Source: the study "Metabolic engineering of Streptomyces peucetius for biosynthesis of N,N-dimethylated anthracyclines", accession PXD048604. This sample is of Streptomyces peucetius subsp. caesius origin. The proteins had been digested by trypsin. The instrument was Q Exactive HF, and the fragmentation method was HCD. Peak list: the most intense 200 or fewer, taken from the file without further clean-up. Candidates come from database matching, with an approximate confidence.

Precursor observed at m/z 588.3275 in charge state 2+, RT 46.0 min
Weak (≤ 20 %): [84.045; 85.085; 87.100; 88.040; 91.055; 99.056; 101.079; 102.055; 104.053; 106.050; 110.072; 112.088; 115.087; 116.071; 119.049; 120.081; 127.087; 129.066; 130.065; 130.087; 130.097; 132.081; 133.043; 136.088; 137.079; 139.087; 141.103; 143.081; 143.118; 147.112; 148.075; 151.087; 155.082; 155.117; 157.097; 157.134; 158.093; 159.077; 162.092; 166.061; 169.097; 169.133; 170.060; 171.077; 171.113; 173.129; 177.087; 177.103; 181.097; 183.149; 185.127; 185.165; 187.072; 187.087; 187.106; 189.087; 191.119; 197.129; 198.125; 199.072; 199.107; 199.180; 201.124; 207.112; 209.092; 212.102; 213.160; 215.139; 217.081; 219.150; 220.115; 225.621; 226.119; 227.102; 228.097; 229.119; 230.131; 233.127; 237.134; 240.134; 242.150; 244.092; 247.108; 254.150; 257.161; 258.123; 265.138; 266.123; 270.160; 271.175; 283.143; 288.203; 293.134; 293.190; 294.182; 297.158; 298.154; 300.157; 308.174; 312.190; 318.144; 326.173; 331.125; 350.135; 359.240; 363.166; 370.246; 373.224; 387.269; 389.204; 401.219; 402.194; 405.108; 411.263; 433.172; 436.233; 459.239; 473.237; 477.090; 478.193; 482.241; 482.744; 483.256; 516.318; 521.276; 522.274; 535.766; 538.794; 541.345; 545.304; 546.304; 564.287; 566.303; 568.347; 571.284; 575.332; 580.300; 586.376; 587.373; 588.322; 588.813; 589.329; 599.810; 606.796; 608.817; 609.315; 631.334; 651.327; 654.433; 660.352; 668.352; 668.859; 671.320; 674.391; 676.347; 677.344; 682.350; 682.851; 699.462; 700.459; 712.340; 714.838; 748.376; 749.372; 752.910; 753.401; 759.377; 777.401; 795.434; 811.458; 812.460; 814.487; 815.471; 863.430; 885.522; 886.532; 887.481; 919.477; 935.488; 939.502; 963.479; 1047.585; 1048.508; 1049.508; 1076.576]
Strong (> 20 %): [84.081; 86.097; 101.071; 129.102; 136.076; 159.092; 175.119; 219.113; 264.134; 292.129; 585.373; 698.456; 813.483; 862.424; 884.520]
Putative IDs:
* (cam)-AYADIPTLVR (confidence 0.85)
Chemical formula: C53H86N14O16
Explained intensity: 49%
Neutral mass: 1174.640 Da
Fragment ions:
m/z 86.10: imm L/I
m/z 87.10: imm L/I M+1
m/z 88.04: imm D
m/z 101.07: a1
m/z 112.09: imm R-NH3
m/z 129.07: b1
m/z 136.08: imm Y
m/z 137.08: imm Y M+1
m/z 158.09: y1-NH3
m/z 159.08: internal-AD-CO
m/z 171.11: internal-PT-CO
m/z 175.12: y1
m/z 181.10: internal-PT-H2O
m/z 185.17: internal-LV-CO
m/z 187.07: internal-AD
m/z 197.13: internal-TL-H2O
m/z 199.11: internal-PT
m/z 201.12: internal-DI-CO
m/z 213.16: internal-LV
m/z 215.14: internal-TL
m/z 229.12: internal-DI
m/z 257.16: y2-NH3
m/z 264.13: a2
m/z 265.14: a2 M+1
m/z 292.13: b2
m/z 293.13: b2 M+1
m/z 293.19: y5²⁺
m/z 294.18: internal-IPT-H2O
m/z 300.16: internal-ADI
m/z 312.19: internal-IPT
m/z 326.17: internal-DIP
m/z 350.14: internal-YAD
m/z 363.17: b3
m/z 370.25: y3-NH3
m/z 387.27: y3
m/z 411.26: internal-PTLV
m/z 478.19: b4
m/z 568.35: y5-NH3
m/z 585.37: y5
m/z 586.38: y5 M+1
m/z 588.32: p²⁺
m/z 698.46: y6
m/z 699.46: y6 M+1
m/z 700.46: y6 M+2
m/z 813.48: y7
m/z 814.49: y7 M+1
m/z 884.52: y8
m/z 885.52: y8 M+1
m/z 886.53: y8 M+2
m/z 1047.59: y9